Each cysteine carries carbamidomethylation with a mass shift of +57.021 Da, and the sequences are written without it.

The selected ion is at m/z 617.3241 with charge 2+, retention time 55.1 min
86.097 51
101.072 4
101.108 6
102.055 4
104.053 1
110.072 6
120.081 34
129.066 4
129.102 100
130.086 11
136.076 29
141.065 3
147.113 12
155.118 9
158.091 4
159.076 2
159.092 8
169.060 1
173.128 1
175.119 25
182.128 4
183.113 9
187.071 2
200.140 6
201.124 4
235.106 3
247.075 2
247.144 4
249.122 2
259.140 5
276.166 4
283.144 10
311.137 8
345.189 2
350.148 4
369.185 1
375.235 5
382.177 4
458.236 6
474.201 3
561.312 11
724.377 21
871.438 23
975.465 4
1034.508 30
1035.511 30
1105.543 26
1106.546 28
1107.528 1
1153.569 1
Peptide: KAYFYWVTR [near certain, 99%]
Modifications: none
Calculated monoisotopic mass: 1232.6342 Da
Intensity explained: 60%
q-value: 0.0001
Precursor neutral mass: 1232.634 Da
Fragment annotation:
86.097 51 unknown
101.072 4 unknown
101.108 6 a_1+
102.055 4 unknown
104.053 1 unknown
110.072 6 unknown
120.081 34 Imm-F
129.066 4 unknown
129.102 100 unknown
130.086 11 unknown
136.076 29 Imm-Y
141.065 3 unknown
147.113 12 unknown
155.118 9 unknown
158.091 4 y_1-NH3+
159.076 2 unknown
159.092 8 Imm-W
169.060 1 unknown
173.128 1 int. VT-CO
175.119 25 y_1+
182.128 4 b_2-H2O+
183.113 9 b_2-NH3+
187.071 2 unknown
200.140 6 b_2+
201.124 4 int. VT
235.106 3 int. AY
247.075 2 unknown
247.144 4 unknown
249.122 2 unknown
259.140 5 y_2-NH3+
276.166 4 y_2+
283.144 10 int. YF-CO
311.137 8 int. YF
345.189 2 b_3-H2O+
350.148 4 int. YW
369.185 1 unknown
375.235 5 y_3+
382.177 4 int. AYF
458.236 6 unknown
474.201 3 int. YFY
561.312 11 y_4+
724.377 21 y_5+
871.438 23 y_6+
975.465 4 unknown
1034.508 30 y_7+
1035.511 30 y_7+ iso1
1105.543 26 y_8+
1106.546 28 y_8+ iso1
1107.528 1 unknown
1153.569 1 unknown

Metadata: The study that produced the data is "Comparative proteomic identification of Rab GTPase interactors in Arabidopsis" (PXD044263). Species of origin: Arabidopsis thaliana. Sample details: strain: Col-0; material: roots; treatment: naphthyl acetic acid; dose: 5 µM; time: 3 days after treatment (17 days growth); medium: 0.3x Murashige and Skoog, 1% sucrose, liquid; extract: anti-GFP co-immunoprecipitation of crosslinked microsomes. Protein digestion was performed with trypsin. Instrument for these spectra: Q Exactive.